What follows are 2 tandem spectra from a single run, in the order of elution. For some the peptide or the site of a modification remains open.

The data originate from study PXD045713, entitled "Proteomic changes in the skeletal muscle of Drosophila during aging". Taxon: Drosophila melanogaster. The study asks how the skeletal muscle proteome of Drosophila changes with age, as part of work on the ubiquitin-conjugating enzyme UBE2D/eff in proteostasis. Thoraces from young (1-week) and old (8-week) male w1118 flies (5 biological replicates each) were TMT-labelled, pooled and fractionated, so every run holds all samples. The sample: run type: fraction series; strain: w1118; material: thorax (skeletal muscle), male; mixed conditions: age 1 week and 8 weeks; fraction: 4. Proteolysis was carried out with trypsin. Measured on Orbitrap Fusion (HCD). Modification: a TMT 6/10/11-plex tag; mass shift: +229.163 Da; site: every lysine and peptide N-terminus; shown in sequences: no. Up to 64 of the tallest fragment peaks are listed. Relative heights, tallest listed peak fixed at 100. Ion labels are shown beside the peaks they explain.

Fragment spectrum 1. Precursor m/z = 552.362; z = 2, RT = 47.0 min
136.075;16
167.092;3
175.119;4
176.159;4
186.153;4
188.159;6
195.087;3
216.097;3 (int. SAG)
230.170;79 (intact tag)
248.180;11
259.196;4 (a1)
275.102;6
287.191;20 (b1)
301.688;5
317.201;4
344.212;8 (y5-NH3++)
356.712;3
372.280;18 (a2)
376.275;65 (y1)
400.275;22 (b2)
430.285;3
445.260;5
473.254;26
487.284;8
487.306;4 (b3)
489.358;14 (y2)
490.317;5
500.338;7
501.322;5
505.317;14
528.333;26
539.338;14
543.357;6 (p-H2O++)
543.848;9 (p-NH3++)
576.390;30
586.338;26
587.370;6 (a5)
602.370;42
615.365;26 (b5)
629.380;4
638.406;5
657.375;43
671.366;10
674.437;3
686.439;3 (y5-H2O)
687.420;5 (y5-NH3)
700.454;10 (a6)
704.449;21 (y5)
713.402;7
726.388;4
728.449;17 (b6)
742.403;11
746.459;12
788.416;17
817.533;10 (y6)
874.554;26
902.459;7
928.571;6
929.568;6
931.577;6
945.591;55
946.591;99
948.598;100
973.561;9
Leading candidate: GLSAGIK [0.35]; alternatively something unlisted [0.65]

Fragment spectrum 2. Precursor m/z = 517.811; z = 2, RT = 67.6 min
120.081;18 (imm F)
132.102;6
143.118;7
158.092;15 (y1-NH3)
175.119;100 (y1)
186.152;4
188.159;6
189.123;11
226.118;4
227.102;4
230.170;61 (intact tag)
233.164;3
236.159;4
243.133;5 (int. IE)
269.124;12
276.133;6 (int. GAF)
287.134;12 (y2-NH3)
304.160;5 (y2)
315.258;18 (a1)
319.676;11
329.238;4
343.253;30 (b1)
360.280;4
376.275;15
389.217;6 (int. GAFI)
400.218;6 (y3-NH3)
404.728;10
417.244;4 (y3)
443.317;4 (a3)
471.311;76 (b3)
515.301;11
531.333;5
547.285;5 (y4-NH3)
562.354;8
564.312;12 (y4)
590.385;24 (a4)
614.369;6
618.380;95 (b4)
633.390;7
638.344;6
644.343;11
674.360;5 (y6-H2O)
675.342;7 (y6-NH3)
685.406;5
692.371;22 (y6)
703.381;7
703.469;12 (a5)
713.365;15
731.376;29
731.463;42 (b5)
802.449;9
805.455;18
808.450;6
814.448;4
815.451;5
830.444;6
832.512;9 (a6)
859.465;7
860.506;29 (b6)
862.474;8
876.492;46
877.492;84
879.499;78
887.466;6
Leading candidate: LGAFIER [0.35]; alternatively LGAIFER [0.05]; alternatively something unlisted [0.60]
Two adjacent residues could be the other way round.